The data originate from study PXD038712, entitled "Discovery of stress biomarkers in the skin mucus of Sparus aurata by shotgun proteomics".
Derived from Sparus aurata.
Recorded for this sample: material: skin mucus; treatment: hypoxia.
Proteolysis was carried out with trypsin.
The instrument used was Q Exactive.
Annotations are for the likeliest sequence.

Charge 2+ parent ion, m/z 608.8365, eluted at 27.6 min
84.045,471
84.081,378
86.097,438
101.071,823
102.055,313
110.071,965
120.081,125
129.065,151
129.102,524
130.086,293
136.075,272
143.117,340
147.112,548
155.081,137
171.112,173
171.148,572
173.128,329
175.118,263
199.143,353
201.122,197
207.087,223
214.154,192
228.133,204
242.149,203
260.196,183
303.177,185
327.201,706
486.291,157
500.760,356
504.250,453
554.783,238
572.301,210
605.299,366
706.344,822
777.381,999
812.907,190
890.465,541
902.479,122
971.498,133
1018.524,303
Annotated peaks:
y1	175.118
y6	504.250
y7	605.299
y8	706.344
y9	777.381
y10	890.465
y11	1018.524
b2	199.143
b3	327.201
y11-H2O^2+	500.760
a2	171.148
int. QL-CO	214.154
int. VQ	228.133
int. QL	242.149
imm(Q-NH3)	84.045
imm(L/I)	86.097
imm(Q)	101.071
Candidate peptides:
* VVQLATTGGGSAR 0.99
Modifications: none; Error: +1.1 ppm; Share of listed intensity explained: 56%; Cleavages seen: 7 of 12; Source protein: Apolipoprotein L3-like (LOC115579378, A0A671W5V7); Residues whose order the peaks leave open: G8-A12